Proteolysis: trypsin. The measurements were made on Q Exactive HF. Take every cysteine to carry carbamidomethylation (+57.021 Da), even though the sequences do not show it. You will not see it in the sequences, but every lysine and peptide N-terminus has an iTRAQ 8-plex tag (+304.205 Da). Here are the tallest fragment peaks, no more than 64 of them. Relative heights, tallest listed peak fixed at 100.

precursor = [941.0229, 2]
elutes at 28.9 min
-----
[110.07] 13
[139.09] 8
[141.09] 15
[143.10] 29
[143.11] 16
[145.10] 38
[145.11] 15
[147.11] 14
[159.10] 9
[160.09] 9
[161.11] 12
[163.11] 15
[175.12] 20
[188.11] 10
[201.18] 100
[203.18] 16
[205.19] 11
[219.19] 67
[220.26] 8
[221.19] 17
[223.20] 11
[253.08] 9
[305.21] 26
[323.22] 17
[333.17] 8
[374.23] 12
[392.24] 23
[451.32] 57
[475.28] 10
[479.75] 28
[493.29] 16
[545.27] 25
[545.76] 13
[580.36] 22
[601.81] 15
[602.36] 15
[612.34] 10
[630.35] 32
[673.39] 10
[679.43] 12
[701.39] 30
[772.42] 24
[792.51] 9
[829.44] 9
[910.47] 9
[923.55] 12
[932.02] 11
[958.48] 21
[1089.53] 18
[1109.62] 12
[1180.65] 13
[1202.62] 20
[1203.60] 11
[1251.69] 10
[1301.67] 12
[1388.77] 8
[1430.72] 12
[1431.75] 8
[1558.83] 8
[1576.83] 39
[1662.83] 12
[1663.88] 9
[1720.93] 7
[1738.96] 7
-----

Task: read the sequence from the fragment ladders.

The precursor ion at m/z 941.0229 carries charge 2+, so its neutral mass is 1880.031 Da.

The y series is read from the C-terminus and starts from water plus a proton (19.018):
y1 451.32: +432.30 = K(+304.21)
y2 580.36: +129.04 = E
y3 679.43: +99.07 = V
y4 792.51: +113.08 = L/I
y5 923.55: +131.04 = M
y ion 1109.62: +186.07 = a gap that could be W, or A + D, or E + G
y ion 1180.65: +71.03 = A
y ion 1251.69: +71.04 = A
y ion 1388.77: +137.08 = H
Beyond the last y ion, up to the whole peptide (MH+): 492.27 = a gap that could be G + M, or S + T, after taking off the terminal +304.21

b series read N-terminus first; origin at a proton (1.007):
b1 392.24: +391.23 = S with the terminal +304.21
b2 493.29: +101.05 = T
b3 630.35: +137.06 = H
b4 701.39: +71.04 = A
b5 772.42: +71.03 = A
b6 829.44: +57.02 = G
b7 958.48: +129.04 = E
b8 1089.53: +131.05 = M
b9 1202.62: +113.09 = L/I
b10 1301.67: +99.05 = V
b11 1430.72: +129.05 = E
From the last b ion to the whole peptide (MH+, less water): 432.31 = K(+304.21)

For the matched peptide, STHAAGEMLVEK, the calculated mass is 1880.029 Da. Note that the steps do not separate L from I.

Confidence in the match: 99%
Interpreted peaks:
imm H 110.07
tag ion 305.21
b1 392.24
y1 451.32
b2-18 475.28
b7^2+ 479.75
b2 493.29
b8^2+ 545.27
y2 580.36
b9^2+ 601.81
a3 602.36
b3-18 612.34
b3 630.35
a4 673.39
y3 679.43
b4 701.39
b5 772.42
y4 792.51
b6 829.44
y5 923.55
parent-18^2+ 932.02
b7 958.48
b8 1089.53
y7 1109.62
y8 1180.65
b9 1202.62
y9 1251.69
b10 1301.67
y10 1388.77
b11 1430.72